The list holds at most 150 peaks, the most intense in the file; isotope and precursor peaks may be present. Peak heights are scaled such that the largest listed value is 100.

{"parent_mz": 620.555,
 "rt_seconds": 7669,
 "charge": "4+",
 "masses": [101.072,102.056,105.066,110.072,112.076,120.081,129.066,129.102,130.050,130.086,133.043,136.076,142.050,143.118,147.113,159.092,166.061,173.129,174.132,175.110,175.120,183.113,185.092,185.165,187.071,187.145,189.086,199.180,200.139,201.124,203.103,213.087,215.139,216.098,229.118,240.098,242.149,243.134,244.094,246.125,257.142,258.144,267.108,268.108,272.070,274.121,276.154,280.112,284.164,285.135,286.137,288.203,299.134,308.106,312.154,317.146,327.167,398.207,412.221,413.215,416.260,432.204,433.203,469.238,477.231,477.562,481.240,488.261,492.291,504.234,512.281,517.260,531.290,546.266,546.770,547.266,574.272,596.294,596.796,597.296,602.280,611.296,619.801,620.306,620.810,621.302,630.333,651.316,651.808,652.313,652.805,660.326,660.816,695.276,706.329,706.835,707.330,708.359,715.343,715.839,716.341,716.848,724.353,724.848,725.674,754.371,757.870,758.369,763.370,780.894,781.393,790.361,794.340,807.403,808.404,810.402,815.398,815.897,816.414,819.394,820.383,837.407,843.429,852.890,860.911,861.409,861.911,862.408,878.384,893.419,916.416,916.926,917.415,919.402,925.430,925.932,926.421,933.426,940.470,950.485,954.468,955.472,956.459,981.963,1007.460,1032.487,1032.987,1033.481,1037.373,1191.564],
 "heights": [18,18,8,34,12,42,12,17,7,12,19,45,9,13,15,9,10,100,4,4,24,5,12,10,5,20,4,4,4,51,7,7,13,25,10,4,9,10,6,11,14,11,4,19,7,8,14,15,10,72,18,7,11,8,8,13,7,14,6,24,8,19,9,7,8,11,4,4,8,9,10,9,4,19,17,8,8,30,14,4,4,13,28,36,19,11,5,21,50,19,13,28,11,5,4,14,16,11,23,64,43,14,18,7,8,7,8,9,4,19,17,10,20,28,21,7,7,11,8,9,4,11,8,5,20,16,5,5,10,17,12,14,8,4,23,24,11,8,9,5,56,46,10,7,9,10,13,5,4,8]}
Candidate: SLSQTIEC[Carbamidomethyl]LQQGGHEEGLVHEK (0.99)
Mods: carbamidomethylation on C8
Elemental formula: C103H167N31O38S
Calculated mass: 2478.1809 Da
Source protein: Kinesin light chain 4 (KLC4, Q9NSK0)
Residues: 46-67
Organism: Homo sapiens
Neutral mass: 2478.191 Da
Assigned peaks: a2 (173.129), y13-NH3++ (715.839), b2 (201.124), y12-NH3++ (651.808), y13-NH3++ isotope (716.341), immonium H (110.072), y11++ (596.294), y12++ (660.326), y3 (413.215), y16++ isotope (925.932), y16++ (925.430), y13-H2O++ (715.343), y12-H2O++ (651.316), y15++ (860.911), y12-NH3++ isotope (652.313), immonium C(cam) (133.043), y14++ (780.894), immonium Q (101.072), immonium E (102.056), y13++ (724.353), y1-H2O (129.102), y14++ isotope (781.393), y15++ isotope (861.409), y1 (147.113), y13-NH3++ 2nd isotope (716.848), y16-H2O++ isotope (916.926), y11++ isotope (596.796), b4-H2O (398.207), y2 (276.154), internal SQT (317.146), y1-NH3 (130.086), y16-H2O++ (916.416), y2-H2O (258.144), internal SQT-H2O (299.134), y4 (512.281), b9 (1032.487), b5 (517.260), y8 (940.470), y15+++ (574.272), y11 (1191.564), y17++ (981.963), y13++ isotope (724.848), y15++ 3rd isotope (862.408), y15++ 2nd isotope (861.911), b2-H2O (183.113), y11++ 2nd isotope (597.296), a2 isotope (174.132), b8 (919.402)

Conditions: Species of origin: Homo sapiens. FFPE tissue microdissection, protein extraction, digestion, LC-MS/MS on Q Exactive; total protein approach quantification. Conditions of this sample: material: colorectal tissue, microdissected cells (FFPE); clinical group: cancer. Method used for fragmentation: HCD.